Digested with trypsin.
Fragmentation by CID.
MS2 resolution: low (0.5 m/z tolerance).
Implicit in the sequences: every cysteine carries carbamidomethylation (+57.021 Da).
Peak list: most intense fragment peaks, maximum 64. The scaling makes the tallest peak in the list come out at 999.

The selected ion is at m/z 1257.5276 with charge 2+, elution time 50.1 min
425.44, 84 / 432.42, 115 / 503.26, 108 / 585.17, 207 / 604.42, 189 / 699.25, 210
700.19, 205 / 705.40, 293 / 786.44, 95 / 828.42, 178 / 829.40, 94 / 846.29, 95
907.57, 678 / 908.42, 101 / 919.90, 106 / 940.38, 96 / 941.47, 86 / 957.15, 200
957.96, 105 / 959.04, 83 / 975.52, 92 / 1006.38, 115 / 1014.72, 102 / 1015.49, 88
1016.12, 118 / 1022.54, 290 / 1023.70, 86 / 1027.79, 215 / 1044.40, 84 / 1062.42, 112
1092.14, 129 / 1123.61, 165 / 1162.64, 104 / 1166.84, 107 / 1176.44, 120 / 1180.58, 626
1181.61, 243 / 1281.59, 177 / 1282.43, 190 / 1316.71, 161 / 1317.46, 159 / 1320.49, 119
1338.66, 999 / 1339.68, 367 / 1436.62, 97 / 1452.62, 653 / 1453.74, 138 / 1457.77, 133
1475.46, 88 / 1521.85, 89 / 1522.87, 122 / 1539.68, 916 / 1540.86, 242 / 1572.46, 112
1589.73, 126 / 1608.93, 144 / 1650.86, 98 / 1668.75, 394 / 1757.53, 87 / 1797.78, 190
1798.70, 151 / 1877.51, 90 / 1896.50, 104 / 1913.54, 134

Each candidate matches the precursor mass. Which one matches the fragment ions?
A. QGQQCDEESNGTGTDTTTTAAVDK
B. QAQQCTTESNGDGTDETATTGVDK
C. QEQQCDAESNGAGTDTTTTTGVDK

A - QGQQCDEESNGTGTDTTTTAAVDK. b and y ions matched to peaks: 19 for A, 2 for B and 0 for C.

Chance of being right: 99%
Labelled peaks: 1338.66 [y14], 1539.68 [y16], 907.57 [y9], 1452.62 [y15], 1180.58 [y12], 1668.75 [y17], 1339.68 [y14 M+1], 705.40 [y7], 1022.54 [y10], 1181.61 [y12 M+1], 1540.86 [y16 M+1], 699.25 [b6-H2O], 585.17 [b5-NH3], 957.15 [y19++], 1797.78 [y18], 604.42 [y6], 828.42 [b7-H2O], 1281.59 [y13], 1123.61 [y11], 1317.46 [b12-NH3], 1798.70 [y18 M+1], 1453.74 [y15 M+1], 1092.14 [y21-H2O++], 1176.44 [b10], 1062.42 [b9], 503.26 [y5], 908.42 [y9 M+1], 846.29 [b7], 829.40 [b7-H2O M+1], 1475.46 [b14-NH3], 1023.70 [y10 M+1], 1044.40 [b9-H2O]